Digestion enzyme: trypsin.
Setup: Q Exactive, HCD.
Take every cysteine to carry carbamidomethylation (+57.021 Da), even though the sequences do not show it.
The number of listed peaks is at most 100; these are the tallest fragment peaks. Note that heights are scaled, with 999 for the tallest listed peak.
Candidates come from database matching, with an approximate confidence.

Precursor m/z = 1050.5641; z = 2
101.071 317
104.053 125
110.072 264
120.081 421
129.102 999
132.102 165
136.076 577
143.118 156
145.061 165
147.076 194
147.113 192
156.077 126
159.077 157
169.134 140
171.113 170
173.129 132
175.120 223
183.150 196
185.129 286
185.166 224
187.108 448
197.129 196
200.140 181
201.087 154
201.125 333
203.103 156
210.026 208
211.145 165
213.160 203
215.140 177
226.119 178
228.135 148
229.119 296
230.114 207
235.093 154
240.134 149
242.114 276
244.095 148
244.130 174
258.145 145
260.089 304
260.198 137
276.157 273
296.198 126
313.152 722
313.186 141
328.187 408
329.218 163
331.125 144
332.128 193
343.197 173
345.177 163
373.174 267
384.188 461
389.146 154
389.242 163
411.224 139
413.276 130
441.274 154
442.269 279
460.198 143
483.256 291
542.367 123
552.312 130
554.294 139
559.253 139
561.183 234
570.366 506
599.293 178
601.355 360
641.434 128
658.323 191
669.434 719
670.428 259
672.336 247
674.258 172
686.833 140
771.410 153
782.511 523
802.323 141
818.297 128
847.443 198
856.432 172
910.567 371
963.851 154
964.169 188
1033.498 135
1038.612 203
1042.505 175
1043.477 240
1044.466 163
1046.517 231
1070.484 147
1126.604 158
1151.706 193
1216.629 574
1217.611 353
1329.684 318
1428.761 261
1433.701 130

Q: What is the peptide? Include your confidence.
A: KVTQIVLQQLDDASGDISGL - secure

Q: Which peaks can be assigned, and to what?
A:
b6	669.434
b7	782.511
b5	570.366
b8	910.567
immonium Q	101.071
y3	276.157
b9	1038.612
b16-H2O²⁺	847.443
b10	1151.706
b16²⁺	856.432
y2-H2O	171.113
y1	132.102
b2-NH3	211.145
y4	389.242
y11-H2O	1044.466
b3	329.218
y3-H2O	258.145
a6	641.434
a5	542.367